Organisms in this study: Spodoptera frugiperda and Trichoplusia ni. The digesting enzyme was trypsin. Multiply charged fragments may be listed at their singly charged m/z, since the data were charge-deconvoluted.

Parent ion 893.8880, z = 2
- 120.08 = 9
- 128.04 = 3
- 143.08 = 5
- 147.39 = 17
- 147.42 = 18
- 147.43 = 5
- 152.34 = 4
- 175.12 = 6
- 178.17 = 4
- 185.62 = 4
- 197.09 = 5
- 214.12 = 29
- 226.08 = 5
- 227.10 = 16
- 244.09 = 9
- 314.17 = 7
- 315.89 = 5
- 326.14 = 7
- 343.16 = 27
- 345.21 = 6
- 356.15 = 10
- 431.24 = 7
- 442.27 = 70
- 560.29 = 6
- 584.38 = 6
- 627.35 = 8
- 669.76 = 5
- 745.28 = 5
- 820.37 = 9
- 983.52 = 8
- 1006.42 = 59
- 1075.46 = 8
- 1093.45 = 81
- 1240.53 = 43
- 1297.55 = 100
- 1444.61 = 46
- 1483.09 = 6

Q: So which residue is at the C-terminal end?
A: It is arginine (R).

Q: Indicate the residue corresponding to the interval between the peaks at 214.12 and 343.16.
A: The spacing comes out at 129.04. That corresponds to glutamate (E), residue mass 129.04.

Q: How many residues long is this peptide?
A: A total of 15 residues.

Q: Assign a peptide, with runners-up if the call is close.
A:
  VNEFGFSGEMEEQQR [0.99]

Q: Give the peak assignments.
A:
* 120.08 = Imm-F
* 175.12 = y1
* 197.09 = b2-NH3
* 214.12 = b2
* 226.08 = NE-H2O internal
* 244.09 = NE internal
* 326.14 = b3-NH3
* 343.16 = b3
* 431.24 = y3
* 560.29 = y4
* 820.37 = y6
* 1006.42 = y8
* 1075.46 = y9-H2O
* 1093.45 = y9
* 1240.53 = y10
* 1297.55 = y11
* 1444.61 = y12

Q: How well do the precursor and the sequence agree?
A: Calculated m/z: 893.8887; error: -0.8 ppm.

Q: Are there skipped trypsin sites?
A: None.